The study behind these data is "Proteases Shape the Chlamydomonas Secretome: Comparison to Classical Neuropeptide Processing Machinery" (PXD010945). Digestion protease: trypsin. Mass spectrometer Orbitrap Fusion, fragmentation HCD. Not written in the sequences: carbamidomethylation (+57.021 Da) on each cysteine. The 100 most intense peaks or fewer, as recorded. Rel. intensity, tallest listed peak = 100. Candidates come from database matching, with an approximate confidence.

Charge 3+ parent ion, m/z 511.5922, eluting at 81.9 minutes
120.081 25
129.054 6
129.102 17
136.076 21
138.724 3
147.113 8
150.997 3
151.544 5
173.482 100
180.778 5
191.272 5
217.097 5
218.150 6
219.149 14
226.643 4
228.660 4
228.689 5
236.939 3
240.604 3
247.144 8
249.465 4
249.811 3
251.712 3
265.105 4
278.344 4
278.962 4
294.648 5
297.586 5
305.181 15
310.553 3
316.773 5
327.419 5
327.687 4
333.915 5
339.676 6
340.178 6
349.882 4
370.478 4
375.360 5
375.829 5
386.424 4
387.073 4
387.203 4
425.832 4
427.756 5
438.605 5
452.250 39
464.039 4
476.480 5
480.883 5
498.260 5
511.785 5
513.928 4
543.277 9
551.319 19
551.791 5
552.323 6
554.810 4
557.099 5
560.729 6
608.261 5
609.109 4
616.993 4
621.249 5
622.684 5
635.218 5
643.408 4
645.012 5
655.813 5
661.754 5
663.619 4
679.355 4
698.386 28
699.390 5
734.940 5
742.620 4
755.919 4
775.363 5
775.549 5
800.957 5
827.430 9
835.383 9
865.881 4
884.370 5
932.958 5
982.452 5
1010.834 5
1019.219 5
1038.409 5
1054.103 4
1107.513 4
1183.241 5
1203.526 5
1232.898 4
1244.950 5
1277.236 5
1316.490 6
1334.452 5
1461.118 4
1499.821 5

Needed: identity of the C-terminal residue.
K = lysine.

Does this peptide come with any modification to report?
No, there is none to report.

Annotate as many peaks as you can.
m/z 147.113: y1
m/z 218.150: y2
m/z 305.181: y3
m/z 452.250: y4
m/z 551.319: y5
m/z 698.386: y6
m/z 827.430: y7
m/z 543.277: b5
m/z 835.383: b7
m/z 982.452: b8
m/z 129.102: y1-H2O
m/z 120.081: immonium F
m/z 136.076: immonium Y
m/z 552.323: y5+i
m/z 699.390: y6+i

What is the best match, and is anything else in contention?
LKGEDYEFVFSAK
How sure: high, 99%

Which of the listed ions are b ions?
b5, b7 and b8.

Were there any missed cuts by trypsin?
The peptide has 1, after K2.

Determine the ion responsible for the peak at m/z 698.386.
The signal at m/z 698.386 corresponds to y6, namely the last 6 residues (FVFSAK), charge 1+.

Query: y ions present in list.
y1, y2, y3, y4, y5, y6 and y7.